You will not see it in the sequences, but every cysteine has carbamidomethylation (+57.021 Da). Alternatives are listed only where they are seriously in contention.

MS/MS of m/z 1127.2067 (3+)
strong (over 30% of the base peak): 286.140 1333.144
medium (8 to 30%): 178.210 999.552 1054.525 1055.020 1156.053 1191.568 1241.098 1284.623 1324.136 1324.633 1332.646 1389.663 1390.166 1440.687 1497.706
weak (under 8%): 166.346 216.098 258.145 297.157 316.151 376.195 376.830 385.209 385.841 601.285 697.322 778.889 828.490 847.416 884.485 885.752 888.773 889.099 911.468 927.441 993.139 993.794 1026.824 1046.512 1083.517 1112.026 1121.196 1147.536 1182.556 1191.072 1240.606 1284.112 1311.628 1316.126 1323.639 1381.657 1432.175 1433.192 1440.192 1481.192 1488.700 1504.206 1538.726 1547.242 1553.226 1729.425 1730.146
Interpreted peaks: none
Possible identities: no reliable match
Precursor neutral mass: 3378.598 Da

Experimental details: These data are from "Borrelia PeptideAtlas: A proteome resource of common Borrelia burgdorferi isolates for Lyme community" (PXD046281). The analysed material came from Borreliella burgdorferi.